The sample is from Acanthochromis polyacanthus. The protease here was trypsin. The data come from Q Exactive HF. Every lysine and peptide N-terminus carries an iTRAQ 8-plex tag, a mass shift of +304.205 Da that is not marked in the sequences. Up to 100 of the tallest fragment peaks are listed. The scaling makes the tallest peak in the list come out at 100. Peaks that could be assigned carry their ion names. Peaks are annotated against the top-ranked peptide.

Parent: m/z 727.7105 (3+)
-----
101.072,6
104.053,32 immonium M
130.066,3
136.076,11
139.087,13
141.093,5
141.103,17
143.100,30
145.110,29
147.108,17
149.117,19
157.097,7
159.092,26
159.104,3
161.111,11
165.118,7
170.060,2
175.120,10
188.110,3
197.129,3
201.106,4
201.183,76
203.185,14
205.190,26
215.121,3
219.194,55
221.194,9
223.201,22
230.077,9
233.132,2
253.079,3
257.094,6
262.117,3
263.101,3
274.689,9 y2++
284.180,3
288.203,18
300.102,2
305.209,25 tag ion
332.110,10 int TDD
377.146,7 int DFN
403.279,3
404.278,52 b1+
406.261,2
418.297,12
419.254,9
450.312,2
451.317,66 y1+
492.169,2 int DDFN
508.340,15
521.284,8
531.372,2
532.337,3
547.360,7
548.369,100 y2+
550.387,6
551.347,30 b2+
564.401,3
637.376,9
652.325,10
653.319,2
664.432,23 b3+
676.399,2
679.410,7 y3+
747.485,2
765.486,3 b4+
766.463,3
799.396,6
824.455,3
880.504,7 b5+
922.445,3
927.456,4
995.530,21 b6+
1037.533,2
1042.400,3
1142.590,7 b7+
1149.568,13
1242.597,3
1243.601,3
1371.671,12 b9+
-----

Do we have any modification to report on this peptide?
No modifications to list.

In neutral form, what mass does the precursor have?
Multiplying (m/z − 1.00728) by 3 gives a neutral mass of 2180.110 Da.

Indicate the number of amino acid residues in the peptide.
A total of 13 residues.

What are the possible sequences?
VFITDDFNDMMPK
Confidence: near certain, 99%

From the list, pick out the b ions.
b1, b2, b3, b4, b5, b6, b7 and b9.

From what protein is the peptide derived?
Endoplasmin (A0A3Q1HP72), residues 419 to 431.